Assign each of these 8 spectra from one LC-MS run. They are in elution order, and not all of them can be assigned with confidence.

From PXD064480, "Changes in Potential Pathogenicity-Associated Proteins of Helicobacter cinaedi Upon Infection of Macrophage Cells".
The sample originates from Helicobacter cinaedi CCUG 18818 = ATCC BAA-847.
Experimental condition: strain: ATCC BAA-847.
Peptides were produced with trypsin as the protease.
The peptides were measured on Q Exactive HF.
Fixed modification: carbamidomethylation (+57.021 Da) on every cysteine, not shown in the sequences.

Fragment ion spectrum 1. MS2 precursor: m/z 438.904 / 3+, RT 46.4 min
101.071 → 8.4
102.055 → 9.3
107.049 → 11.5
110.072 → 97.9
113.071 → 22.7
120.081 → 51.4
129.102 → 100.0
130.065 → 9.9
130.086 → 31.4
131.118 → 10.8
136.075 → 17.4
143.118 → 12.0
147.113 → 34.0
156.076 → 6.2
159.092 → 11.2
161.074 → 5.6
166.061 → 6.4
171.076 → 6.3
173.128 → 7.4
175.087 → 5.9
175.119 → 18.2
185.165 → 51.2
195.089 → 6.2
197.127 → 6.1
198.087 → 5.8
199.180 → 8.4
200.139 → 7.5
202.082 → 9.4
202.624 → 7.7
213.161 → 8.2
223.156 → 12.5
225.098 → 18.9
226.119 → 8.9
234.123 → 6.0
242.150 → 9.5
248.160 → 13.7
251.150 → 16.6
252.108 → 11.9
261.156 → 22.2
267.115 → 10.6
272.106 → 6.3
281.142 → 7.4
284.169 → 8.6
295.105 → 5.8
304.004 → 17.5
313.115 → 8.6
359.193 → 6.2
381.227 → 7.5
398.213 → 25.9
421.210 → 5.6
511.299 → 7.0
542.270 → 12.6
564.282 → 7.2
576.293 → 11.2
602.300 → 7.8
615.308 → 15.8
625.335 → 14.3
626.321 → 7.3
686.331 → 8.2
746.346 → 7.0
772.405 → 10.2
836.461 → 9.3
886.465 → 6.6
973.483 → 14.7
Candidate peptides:
1) VLQSNFNLHNK as its M+1 isotope (very likely)
Chemical formula: C58H92N18O17
Explained peaks: y1 147.113 | y2 261.156 | y3 398.213 | y4 511.299 | y5 625.335 | y6 772.405 | y7 886.465 | y8 973.483 | b2 213.161 | y1-H2O 129.102 | y1-NH3 130.086 | y9-H2O++ 542.270 | a2 185.165 | int SN 202.082 | int LH-CO 223.156 | int LQ 242.150 | int LH 251.150 | int HN 252.108 | imm. Q 101.071 | imm. H 110.072 | imm. F 120.081

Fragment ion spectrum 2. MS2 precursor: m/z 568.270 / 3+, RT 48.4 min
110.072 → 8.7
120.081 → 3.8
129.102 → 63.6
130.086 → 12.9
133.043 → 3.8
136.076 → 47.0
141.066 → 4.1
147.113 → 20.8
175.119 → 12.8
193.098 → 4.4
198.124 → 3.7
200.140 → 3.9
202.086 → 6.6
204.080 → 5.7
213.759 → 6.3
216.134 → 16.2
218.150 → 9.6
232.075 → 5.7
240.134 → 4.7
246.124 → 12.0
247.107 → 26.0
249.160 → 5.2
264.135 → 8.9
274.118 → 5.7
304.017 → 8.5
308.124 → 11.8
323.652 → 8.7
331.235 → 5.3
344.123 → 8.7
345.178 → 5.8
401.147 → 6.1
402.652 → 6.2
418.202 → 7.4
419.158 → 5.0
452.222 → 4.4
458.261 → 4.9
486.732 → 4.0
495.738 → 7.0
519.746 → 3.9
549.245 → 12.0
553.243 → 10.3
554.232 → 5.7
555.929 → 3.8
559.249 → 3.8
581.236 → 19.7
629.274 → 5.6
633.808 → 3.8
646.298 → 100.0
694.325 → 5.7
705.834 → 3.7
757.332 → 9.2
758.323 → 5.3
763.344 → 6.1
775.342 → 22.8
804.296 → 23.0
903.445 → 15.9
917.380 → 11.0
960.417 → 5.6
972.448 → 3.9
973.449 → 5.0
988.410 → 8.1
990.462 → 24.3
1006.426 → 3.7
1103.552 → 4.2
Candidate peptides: none found

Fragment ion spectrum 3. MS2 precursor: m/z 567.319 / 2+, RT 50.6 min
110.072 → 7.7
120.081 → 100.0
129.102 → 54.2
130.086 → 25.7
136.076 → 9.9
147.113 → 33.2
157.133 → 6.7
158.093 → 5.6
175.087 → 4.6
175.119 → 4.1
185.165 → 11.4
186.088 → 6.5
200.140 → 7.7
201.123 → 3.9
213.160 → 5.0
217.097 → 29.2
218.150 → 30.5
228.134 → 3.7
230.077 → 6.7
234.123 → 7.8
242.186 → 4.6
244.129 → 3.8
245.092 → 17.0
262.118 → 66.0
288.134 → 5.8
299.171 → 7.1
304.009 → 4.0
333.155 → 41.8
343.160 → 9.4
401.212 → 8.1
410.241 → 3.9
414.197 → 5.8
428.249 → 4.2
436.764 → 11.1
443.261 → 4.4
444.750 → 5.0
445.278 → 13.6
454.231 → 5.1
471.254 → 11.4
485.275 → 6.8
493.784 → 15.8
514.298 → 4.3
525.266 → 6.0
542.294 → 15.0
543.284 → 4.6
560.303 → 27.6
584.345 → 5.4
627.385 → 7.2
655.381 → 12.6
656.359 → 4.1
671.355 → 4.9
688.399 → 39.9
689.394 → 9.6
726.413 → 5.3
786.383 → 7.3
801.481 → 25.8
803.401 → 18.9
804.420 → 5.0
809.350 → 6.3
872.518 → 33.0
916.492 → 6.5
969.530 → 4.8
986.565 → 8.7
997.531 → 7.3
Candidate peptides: none found

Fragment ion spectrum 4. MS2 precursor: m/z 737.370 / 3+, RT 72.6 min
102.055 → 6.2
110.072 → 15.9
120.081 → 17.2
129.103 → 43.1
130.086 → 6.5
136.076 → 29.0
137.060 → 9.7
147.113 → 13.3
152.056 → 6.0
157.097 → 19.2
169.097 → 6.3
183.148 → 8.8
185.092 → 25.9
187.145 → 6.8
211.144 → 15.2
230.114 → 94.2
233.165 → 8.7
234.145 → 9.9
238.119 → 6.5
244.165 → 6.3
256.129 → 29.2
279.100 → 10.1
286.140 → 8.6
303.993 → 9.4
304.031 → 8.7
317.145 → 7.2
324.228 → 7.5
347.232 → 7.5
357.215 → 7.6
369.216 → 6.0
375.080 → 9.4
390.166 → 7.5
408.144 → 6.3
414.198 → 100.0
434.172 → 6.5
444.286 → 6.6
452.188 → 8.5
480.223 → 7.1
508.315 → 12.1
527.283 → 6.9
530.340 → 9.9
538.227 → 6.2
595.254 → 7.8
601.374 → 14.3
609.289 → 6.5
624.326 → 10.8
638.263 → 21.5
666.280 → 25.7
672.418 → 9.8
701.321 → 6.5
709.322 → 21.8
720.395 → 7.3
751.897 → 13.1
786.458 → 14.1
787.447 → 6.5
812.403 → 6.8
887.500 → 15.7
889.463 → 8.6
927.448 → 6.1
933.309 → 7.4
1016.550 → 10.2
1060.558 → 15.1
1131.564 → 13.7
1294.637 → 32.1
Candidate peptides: not identified

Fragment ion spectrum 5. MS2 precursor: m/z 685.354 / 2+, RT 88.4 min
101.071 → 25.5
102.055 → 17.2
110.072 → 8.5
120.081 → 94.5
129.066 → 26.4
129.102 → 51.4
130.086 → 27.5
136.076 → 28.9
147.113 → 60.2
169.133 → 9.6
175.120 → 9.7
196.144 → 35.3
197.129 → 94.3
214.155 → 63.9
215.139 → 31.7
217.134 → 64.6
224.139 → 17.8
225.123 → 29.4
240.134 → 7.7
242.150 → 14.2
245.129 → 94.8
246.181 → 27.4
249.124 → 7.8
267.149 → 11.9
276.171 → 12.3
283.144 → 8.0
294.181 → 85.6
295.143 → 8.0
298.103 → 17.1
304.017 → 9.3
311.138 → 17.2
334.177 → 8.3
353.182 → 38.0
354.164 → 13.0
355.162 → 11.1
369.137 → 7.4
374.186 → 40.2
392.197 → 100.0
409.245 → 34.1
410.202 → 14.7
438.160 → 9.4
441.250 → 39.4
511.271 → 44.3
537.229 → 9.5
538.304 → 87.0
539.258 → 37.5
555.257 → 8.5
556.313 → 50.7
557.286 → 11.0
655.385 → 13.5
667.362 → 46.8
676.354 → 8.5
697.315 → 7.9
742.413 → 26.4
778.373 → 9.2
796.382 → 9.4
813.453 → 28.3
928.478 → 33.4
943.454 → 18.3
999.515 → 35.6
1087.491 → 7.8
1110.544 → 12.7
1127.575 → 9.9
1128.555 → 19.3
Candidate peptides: unidentified

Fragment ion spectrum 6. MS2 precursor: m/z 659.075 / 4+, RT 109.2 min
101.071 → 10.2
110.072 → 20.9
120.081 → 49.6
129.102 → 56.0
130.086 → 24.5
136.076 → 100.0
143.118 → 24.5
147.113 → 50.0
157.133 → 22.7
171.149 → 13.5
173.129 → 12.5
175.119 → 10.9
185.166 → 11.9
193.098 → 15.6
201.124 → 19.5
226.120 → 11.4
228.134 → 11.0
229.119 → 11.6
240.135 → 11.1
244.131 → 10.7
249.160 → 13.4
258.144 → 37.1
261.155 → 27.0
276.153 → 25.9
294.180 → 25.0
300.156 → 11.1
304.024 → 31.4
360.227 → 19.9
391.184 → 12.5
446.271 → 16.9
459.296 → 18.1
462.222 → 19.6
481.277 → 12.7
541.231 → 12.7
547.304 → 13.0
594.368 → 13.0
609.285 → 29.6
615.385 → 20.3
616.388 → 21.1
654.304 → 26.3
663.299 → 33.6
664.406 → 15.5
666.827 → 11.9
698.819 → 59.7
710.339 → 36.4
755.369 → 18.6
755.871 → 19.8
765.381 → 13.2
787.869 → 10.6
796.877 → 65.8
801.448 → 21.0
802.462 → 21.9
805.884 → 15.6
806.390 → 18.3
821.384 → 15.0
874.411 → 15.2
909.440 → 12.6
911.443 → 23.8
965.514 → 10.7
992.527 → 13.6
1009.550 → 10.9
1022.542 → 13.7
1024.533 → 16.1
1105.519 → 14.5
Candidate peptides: unknown
Some peaks fit a peptide that may have been co-isolated: APLAQIATNAGYDAGVVVNK (3+), giving y1 147.113 | y2 261.155 | y3 360.227 | y4 459.296 | b5 481.277 | y6 615.385 | y8 801.448

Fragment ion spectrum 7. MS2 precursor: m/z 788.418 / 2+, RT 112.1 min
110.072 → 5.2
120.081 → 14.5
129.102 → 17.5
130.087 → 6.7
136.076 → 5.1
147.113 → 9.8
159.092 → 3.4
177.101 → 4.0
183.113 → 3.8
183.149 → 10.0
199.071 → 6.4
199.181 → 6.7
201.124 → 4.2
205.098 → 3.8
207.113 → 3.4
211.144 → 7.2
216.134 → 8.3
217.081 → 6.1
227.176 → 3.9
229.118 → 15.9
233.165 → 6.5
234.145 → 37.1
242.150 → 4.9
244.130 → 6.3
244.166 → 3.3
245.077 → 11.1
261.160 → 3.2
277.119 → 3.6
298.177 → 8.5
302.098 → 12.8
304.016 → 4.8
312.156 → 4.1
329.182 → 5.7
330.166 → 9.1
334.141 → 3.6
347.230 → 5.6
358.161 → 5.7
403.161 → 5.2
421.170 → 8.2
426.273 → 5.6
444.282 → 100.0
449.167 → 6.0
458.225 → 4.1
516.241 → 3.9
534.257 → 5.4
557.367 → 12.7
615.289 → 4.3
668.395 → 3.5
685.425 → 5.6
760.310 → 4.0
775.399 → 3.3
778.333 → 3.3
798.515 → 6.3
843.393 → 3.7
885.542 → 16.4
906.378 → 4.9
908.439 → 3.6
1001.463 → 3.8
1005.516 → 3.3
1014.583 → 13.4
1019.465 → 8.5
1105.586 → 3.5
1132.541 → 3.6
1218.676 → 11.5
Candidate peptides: no peptide assigned

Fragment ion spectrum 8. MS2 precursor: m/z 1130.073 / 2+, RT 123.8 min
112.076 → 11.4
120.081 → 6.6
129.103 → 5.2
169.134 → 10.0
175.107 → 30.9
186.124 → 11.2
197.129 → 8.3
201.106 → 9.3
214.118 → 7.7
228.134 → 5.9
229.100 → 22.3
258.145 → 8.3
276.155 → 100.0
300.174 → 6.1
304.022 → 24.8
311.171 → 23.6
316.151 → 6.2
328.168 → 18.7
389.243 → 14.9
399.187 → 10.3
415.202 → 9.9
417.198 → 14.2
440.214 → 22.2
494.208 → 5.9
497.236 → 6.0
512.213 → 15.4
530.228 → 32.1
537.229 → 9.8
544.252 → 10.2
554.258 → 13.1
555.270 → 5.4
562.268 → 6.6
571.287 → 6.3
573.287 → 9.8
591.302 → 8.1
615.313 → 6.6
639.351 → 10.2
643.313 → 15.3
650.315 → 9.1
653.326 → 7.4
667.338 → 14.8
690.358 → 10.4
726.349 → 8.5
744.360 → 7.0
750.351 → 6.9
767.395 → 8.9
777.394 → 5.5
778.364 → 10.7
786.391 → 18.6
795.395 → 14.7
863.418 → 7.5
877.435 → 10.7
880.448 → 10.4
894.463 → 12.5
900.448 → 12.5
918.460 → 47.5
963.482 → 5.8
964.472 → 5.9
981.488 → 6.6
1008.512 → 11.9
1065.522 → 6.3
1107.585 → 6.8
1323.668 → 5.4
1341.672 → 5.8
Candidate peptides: none found